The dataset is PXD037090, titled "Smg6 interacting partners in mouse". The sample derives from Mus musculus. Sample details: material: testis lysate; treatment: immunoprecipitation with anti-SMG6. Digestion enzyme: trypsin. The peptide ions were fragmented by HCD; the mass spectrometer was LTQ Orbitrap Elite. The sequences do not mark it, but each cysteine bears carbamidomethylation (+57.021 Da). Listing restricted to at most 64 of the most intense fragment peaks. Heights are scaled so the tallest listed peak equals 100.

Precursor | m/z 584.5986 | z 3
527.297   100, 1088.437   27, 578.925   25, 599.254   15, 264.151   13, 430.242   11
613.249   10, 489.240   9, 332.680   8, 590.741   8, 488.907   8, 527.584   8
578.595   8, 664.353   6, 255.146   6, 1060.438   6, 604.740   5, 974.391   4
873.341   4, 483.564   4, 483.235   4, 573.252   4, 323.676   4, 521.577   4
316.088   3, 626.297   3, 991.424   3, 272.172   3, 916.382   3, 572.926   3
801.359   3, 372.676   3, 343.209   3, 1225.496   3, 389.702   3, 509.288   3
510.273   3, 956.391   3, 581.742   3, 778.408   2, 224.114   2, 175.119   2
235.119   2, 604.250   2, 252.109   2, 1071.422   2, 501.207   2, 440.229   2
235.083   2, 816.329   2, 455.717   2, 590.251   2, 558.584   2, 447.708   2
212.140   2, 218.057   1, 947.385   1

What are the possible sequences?
  GDDGRGGGSGGTNHPSAPR - high

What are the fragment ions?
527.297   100 y5, 1088.437   27 b13, 578.925   25 prec-17^3, 599.254   15 ?, 264.151   13 y5^2, 430.242   11 y4
613.249   10 b14^2, 489.240   9 y16^3 13C, 332.680   8 y6^2, 590.741   8 ?, 488.907   8 y16^3, 527.584   8 ?
578.595   8 prec-18^3, 664.353   6 y6, 255.146   6 y2-17, 1060.438   6 a13, 604.740   5 b14-17^2, 974.391   4 b12
873.341   4 b11, 483.564   4 ?, 483.235   4 ?, 573.252   4 ?, 323.676   4 y6-18^2, 521.577   4 ?
316.088   3 ?, 626.297   3 y14^2, 991.424   3 ?, 272.172   3 y2, 916.382   3 ?, 572.926   3 ?
801.359   3 ?, 372.676   3 ?, 343.209   3 y3, 1225.496   3 b14, 389.702   3 y7^2, 509.288   3 y5-18
510.273   3 y5-17, 956.391   3 b12-18, 581.742   3 ?, 778.408   2 ?, 224.114   2 internal NH-28, 175.119   2 y1
235.119   2 internal HP, 604.250   2 b14-18^2, 252.109   2 internal NH, 1071.422   2 ?, 501.207   2 b5, 440.229   2 y8^2
235.083   2 ?, 816.329   2 b10, 455.717   2 ?, 590.251   2 ?, 558.584   2 ?, 447.708   2 ?
212.140   2 ?, 218.057   1 ?, 947.385   1 ?